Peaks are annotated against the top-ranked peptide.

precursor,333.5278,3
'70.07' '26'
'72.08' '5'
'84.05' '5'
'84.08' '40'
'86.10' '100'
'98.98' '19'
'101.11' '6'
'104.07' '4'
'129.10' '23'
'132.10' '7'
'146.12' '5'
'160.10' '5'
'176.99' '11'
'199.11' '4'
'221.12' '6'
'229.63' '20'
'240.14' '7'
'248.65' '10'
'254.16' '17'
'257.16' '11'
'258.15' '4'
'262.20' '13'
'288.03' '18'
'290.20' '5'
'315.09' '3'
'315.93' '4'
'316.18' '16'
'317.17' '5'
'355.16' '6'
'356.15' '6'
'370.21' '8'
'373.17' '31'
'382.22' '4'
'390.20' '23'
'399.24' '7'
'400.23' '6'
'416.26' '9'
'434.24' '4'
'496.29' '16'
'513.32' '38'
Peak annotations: immonium P at 70.07, immonium E-H2O at 84.05, immonium K-NH3 at 84.08, immonium L/I at 86.10, a1 at 101.11, y1 at 132.10, b2-H2O at 240.14, y4-NH3²⁺ at 248.65, PR internal at 254.16, y4²⁺ at 257.16, b2 at 258.15, b3-H2O at 355.16, b3-NH3 at 356.15, b6²⁺ at 370.21, b3 at 373.17, PRQ internal at 382.22, y3-NH3 at 399.24, y3 at 416.26, b7²⁺ at 434.24, y4-NH3 at 496.29, y4 at 513.32
Putative peptide: KEDIPRQL (0.99)
Elemental formula: C43H75N13O14; Precursor mass error: +5.9 ppm; Explained intensity: 65%; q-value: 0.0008; Precursor neutral mass: 997.562 Da; Residues the ladder does not order: K1-E2

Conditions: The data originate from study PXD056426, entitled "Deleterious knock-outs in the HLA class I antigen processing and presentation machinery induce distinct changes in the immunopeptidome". The sample material stems from Homo sapiens. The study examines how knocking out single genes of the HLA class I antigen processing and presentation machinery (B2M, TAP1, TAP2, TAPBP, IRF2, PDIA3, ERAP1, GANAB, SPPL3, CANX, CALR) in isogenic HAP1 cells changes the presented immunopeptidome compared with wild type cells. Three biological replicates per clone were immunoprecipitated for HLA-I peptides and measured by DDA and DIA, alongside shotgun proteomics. The sample: strain: HAP1; material: cultured cells; extract: HLA class I immunopeptides (W6/32 immunoprecipitation). Protease treatment was omitted before the peptides were measured. The spectra come from Q Exactive HF, and fragmentation was by HCD.